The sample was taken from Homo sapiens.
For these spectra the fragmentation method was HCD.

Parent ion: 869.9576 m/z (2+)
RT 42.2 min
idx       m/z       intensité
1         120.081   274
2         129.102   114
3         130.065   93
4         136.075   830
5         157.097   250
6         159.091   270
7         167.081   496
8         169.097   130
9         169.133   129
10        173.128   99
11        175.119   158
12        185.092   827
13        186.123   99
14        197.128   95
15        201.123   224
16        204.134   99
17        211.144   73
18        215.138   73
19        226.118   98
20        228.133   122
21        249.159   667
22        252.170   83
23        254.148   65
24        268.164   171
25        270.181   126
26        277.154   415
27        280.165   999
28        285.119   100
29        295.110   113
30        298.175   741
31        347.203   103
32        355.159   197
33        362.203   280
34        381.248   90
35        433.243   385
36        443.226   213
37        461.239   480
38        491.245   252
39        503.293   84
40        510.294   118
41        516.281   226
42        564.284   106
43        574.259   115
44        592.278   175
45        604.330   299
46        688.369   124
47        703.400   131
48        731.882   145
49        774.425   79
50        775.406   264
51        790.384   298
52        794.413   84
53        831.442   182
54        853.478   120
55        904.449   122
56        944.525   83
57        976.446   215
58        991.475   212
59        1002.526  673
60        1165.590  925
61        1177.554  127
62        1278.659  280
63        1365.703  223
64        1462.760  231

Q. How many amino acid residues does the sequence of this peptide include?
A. It has 16 residues.

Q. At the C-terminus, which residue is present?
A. Lysine, i.e. K.

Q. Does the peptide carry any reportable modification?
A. No, nothing to report.

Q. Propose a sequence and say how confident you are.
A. LYPSIYMPAVLEGTGK [confident, 99%]

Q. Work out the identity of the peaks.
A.
* 280.165 = internal PSI-H2O
* 1165.590 = y11
* 136.075 = imm Y
* 185.092 = internal PS
* 298.175 = internal PSI
* 1002.526 = y10
* 249.159 = a2
* 167.081 = internal PS-H2O
* 461.239 = b4
* 277.154 = b2
* 433.243 = a4
* 604.330 = y6
* 362.203 = y4
* 491.245 = y5
* 157.097 = internal PS-CO
* 1462.760 = y14
* 201.123 = internal SI
* 1365.703 = y13
* 443.226 = b4-H2O
* 592.278 = internal PSIYM
* 268.164 = internal PAV
* 731.882 = y14++
* 703.400 = y7
* 169.097 = internal PA
* 853.478 = y9-H2O
* 510.294 = internal PAVLE
* 129.102 = y1-H2O
* 295.110 = internal YM
* 173.128 = internal SI-CO
* 186.123 = y2-H2O
* 204.134 = y2
* 381.248 = internal PAVL

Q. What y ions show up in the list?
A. y2, y4, y5, y6, y7, y10, y11, y13 and y14.

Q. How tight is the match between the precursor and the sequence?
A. The calculated m/z is 869.9578, so the error is -0.3 ppm.